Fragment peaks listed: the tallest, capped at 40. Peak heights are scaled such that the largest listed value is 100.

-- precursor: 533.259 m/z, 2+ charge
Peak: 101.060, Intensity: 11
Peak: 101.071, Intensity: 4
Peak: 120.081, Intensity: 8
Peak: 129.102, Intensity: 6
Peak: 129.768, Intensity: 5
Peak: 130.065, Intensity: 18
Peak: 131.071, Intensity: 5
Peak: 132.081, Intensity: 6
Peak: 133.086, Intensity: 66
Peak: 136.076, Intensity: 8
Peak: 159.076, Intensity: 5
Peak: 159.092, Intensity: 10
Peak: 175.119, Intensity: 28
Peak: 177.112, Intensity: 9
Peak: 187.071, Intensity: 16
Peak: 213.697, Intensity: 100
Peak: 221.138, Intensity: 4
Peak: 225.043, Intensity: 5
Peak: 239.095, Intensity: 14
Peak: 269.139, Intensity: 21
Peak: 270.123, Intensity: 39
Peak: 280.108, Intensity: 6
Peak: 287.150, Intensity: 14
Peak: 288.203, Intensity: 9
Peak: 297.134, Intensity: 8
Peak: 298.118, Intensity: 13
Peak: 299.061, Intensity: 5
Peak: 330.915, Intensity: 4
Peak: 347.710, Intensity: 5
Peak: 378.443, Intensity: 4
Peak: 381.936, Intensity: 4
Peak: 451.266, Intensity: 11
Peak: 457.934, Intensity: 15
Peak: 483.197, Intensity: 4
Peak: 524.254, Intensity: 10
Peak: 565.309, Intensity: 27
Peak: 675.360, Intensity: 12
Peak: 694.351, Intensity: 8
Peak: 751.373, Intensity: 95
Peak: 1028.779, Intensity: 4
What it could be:
  QWGENYLR (almost certain, 99%)
Intensity explained: 39%; Bond coverage: 6 of 7; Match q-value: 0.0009; From protein: Ycf39 protein (ycf39, P74029); Protein positions: 132-139; Species: Synechocystis sp.; Neutral mass: 1064.503 Da; Residues whose order the peaks leave open: Q1-W2
Fragment matches: 101.071 a1, 136.076 Imm-Y, 159.092 Imm-W, 175.119 y1, 287.150 a2, 288.203 y2, 297.134 b2-H2O, 298.118 b2-NH3, 451.266 y3, 483.197 b4-H2O, 524.254 precursor-H2O 2+, 565.309 y4, 694.351 y5, 751.373 y6

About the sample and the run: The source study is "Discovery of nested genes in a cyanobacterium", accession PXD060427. This one is from Synechocystis sp. PCC 6803. High-density culture, rhamnose induction 24 h, bead lysis, DDM solubilisation, anti-FLAG M2 co-IP, FLAG peptide elution; Lys-C/trypsin digestion, StageTip cleanup; EASY-nLC 1200 C18 36 min gradient, Q Exactive HF DDA top7 HCD. Recorded for this sample: strain: PCC 6803 wild type; material: cells; genotype: wild type carrying rhamnose-inducible FLAG-tagged protein plasmid; medium: CD medium, high-density cultivation; time: 24 h after rhamnose induction; extract: anti-FLAG co-immunoprecipitation eluate. Protease for the digest: trypsin. Spectra from Q Exactive HF. Fragment m/z values are singly charged equivalents where a charge could be assigned, and as recorded otherwise.